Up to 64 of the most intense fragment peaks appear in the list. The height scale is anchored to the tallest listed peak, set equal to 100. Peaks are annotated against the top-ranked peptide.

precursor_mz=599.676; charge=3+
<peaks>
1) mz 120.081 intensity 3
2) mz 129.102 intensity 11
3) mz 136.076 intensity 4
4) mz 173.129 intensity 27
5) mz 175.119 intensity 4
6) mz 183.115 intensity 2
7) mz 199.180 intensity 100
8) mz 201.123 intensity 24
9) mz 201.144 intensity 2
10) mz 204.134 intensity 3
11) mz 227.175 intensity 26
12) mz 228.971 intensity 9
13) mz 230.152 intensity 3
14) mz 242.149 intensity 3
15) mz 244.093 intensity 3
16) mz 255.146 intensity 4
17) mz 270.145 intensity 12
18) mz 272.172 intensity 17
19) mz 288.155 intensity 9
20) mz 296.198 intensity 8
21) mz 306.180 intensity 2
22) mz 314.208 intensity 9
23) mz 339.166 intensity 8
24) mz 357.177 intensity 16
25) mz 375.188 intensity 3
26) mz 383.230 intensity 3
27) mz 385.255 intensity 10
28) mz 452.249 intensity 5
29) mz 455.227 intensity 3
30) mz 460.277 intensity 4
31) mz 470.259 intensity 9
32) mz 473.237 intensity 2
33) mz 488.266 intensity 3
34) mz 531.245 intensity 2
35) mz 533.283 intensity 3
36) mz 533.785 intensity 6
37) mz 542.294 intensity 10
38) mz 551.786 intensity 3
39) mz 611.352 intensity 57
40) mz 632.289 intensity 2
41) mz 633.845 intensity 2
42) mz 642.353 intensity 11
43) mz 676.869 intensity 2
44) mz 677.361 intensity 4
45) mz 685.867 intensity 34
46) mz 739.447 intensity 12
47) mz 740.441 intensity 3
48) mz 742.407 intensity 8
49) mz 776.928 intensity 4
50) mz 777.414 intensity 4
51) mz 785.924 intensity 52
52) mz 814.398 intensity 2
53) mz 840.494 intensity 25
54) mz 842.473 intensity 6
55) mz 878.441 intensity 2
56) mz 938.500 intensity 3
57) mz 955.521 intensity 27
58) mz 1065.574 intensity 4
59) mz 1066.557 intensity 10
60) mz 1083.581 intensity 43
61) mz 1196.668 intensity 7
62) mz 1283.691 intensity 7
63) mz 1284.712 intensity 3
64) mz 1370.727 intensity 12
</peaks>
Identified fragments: y1 +R = 175.119 | y2 +P = 272.172 | y5 +PE[Methyl]V = 611.352 | y5(2+) = 306.180 | y6 +K = 739.447 | y7 +T = 840.494 | y8 +D = 955.521 | y9 +Q = 1083.581 | y9(2+) = 542.294 | y10 +I = 1196.668 | y11 +S = 1283.691 | y12 +S = 1370.727 | y12(2+) = 685.867 | y13(2+) +L = 742.407 | y14(2+) +S = 785.924 | y15(2+) +I = 842.473 | b2 +II = 227.175 | b3 +S = 314.208 | y2-NH3 = 255.146 | y8-NH3 = 938.500 | y9-H2O = 1065.574 | y9-NH3 = 1066.557 | y9-H2O(2+) = 533.283 | y9-NH3(2+) = 533.785 | y12-H2O(2+) = 676.869 | y12-NH3(2+) = 677.361 | y14-H2O(2+) = 776.928 | y14-NH3(2+) = 777.414 | b3-H2O = 296.198 | b12-NH3(2+) = 633.845 | a2 = 199.180 | internal IS-CO = 173.129 | internal IS-H2O = 183.115 | internal IS = 201.123 | internal TK = 230.152 | internal IQ = 242.149 | internal QD = 244.093 | internal SLS-H2O = 270.145 | internal SLS = 288.155 | internal IQD = 357.177 | internal SLSS = 375.188 | internal TKPE[Methyl] = 470.259 | internal QDTK = 473.237
Putative peptide: IISLSSIQDTKPE[Methyl]VPR
Posterior probability: 50%
Close rivals: something else [50%]
Observed mass: 1796.006 Da

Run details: Experimental condition: organism: Metallosphaera javensis; material: whole cells; treatment: none (host monoculture). Digestion of the proteins employed trypsin. Instrument: Orbitrap Exploris 480; fragmentation: HCD.